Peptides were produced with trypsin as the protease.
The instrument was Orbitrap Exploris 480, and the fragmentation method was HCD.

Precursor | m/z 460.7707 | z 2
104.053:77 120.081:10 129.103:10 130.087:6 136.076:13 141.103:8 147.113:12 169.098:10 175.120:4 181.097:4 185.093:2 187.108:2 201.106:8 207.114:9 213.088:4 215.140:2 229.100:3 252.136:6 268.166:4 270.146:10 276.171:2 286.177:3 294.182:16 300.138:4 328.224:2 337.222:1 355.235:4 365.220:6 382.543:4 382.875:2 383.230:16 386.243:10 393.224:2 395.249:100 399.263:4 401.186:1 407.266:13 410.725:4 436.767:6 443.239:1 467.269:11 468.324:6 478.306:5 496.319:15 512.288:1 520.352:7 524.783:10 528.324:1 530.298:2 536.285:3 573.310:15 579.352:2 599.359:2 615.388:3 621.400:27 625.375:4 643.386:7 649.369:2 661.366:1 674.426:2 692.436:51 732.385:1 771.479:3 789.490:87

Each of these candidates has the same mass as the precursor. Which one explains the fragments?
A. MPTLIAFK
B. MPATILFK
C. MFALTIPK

Selected: B, MPATILFK. Looking at matched b and y ions, we get 9 for A, 11 for B and 3 for C.

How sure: 99%
What each peak is: 147.113 (y1), 294.182 (y2), 407.266 (y3), 520.352 (y4), 621.400 (y5), 692.436 (y6), 789.490 (y7), 395.249 (y7++), 229.100 (b2), 300.138 (b3), 401.186 (b4), 129.103 (y1-H2O), 130.087 (y1-NH3), 276.171 (y2-H2O), 674.426 (y6-H2O), 771.479 (y7-H2O), 386.243 (y7-H2O++), 201.106 (a2), 141.103 (int PA-CO), 169.098 (int PA), 215.140 (int TI), 252.136 (int PAT-H2O), 268.166 (int ATI-H2O), 270.146 (int PAT), 286.177 (int ATI), 328.224 (int TIL), 383.230 (int PATI), 399.263 (int ATIL), 643.386 (int PATILF), 104.053 (imm(M)), 120.081 (imm(F))